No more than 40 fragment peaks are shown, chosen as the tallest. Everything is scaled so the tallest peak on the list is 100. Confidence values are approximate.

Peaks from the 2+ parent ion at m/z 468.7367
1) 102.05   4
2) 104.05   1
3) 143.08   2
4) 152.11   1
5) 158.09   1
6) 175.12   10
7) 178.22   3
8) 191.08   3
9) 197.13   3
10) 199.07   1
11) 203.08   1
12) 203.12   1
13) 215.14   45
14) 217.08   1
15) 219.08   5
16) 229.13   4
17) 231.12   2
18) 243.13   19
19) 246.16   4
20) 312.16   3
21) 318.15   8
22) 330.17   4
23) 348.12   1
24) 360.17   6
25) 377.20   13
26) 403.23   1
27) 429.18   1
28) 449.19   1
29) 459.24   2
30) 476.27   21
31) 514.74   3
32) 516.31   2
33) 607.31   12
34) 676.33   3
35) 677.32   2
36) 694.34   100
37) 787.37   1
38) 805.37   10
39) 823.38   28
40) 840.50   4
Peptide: LESMVMAR
P(correct): 99%
Other contenders: none
Mods: none
Theoretical neutral mass: 935.4569 Da
Precursor error: +2.1 ppm
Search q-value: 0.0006
Observed mass: 935.459 Da
Residues the ladder does not order: none
What each peak is: immonium E at 102.05, immonium M at 104.05, y1-NH3 at 158.09, y1 at 175.12, internal-SM-CO at 191.08, internal-ES-H2O at 199.07, internal-MA at 203.08, internal-MV-CO at 203.12, a2 at 215.14, internal-ES at 217.08, internal-SM at 219.08, y2-NH3 at 229.13, internal-MV at 231.12, b2 at 243.13, y2 at 246.16, b3-H2O at 312.16, internal-SMV at 318.15, b3 at 330.17, internal-ESM at 348.12, y3-NH3 at 360.17, y3 at 377.20, internal-SMVM at 449.19, y4-NH3 at 459.24, y4 at 476.27, y5 at 607.31, y6-H2O at 676.33, y6 at 694.34, y7-H2O at 805.37, y7 at 823.38

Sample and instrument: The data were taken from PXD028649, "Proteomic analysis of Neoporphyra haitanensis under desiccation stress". Sample origin: Pyropia haitanensis. The study asks how the intertidal red alga Neoporphyra haitanensis responds at the protein level to desiccation and rehydration cycling. Thalli were air-dried to set relative water contents and then rehydrated. These runs compare fully hydrated thalli with thalli dried to 5% relative water content, using label-free proteomics. Recorded for this sample: material: thalli; treatment: hydrated (control). Digestion enzyme: trypsin. How were the spectra acquired? On Orbitrap Fusion Lumos, using HCD.